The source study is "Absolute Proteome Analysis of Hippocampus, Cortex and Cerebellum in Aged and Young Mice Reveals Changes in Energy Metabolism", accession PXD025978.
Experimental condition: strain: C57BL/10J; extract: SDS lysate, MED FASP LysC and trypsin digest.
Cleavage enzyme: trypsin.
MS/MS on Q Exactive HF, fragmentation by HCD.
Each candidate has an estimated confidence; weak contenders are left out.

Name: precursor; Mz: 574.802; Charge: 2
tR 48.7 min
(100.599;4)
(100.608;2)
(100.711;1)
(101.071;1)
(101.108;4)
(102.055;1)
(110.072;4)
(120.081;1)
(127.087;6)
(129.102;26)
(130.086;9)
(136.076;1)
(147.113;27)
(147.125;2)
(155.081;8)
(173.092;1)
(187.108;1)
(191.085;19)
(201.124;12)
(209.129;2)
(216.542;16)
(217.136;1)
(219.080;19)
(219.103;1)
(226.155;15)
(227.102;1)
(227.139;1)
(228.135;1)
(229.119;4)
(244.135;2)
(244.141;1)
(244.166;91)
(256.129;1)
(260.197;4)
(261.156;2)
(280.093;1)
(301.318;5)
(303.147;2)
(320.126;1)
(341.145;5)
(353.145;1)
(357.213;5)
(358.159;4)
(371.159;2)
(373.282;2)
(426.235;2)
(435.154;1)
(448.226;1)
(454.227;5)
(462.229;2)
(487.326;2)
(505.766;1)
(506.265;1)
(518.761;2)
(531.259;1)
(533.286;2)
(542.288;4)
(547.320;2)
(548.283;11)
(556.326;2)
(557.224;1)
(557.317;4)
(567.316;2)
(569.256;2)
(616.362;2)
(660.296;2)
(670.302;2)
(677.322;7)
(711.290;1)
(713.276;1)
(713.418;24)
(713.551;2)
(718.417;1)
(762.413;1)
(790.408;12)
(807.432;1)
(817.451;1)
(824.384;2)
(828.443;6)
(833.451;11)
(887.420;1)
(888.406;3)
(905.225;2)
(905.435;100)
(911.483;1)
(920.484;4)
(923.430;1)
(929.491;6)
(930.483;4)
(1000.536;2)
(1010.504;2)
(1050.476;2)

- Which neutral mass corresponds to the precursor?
  1147.589 Da, from (m/z − 1.00728) × 2.

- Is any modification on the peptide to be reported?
  No reportable modification.

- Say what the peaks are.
  147.113 (y1 +K); 244.166 (y2 +P); 920.484 (y7); 229.119 (b2 +DL); 358.159 (b3 +E); 677.322 (b5 +YR); 790.408 (b6 +L); 905.435 (b7 +D); 129.102 (y1-H2O); 130.086 (y1-NH3); 226.155 (y2-H2O); 227.139 (y2-NH3); 660.296 (b5-NH3); 887.420 (b7-H2O); 888.406 (b7-NH3); 201.124 (a2); 762.413 (a6); 548.283 (int. YRLD); 101.108 (imm K); 102.055 (imm E); 136.076 (imm Y)

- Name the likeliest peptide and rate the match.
  DLEYRLDPK (very high)
Apparently also in the isolation window: M[Oxidation]ATDPENIIK (2+, m/z 574.29): 219.080 (b2); 260.197 (y2); 320.126 (b3); 373.282 (y3); 435.154 (b4); 487.326 (y4); 616.362 (y5); 713.418 (y6); 828.443 (y7); 929.491 (y8); 1000.536 (y9)